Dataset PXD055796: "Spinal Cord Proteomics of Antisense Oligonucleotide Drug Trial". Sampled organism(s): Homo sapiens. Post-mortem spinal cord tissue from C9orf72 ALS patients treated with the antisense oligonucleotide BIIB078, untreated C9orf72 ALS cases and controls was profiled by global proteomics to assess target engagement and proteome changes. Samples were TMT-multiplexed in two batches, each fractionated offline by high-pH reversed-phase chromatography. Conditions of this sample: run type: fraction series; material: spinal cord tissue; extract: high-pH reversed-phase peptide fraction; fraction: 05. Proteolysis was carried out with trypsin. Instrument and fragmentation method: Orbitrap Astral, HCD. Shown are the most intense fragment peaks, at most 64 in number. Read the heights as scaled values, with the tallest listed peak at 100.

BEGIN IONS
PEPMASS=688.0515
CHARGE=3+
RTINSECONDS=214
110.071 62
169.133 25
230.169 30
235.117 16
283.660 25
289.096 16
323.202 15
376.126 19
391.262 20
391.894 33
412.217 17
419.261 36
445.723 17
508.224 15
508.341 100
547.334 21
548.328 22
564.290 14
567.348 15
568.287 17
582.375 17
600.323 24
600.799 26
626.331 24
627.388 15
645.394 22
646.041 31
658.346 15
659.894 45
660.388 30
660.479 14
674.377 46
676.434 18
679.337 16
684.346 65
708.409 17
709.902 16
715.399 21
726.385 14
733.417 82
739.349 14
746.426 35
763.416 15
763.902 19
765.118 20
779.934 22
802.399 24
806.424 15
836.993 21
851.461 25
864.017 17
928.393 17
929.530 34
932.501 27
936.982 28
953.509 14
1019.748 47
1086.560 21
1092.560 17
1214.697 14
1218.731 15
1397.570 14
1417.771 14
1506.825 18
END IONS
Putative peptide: (tmtpro)-NVTNPVQC(cam)SLHGK(tmtpro), probable
Monoisotopic mass: 2061.1286 Da
Precursor mass error: +2.0 ppm
Matched intensity: 31%
Bond coverage: 6 of 12
Protein: Unconventional myosin-Id (MYO1D, O94832)
Residues: 963-975
Precursor neutral mass: 2061.133 Da
Order not fixed by the main ion series: V2-N4, P5-V6, Q7-L10
Ion assignments: [(508.341, "y2"), (733.417, "b4"), (110.071, "imm(H)"), (419.261, "b1"), (929.530, "b6"), (645.394, "y3"), (715.399, "b4-H2O"), (391.262, "a1"), (763.902, "y11-H2O 2+"), (376.126, "internal QC(cam)S"), (412.217, "internal VTNP"), (806.424, "b12 2+"), (323.202, "y3 2+"), (627.388, "y3-H2O"), (1417.771, "b10")]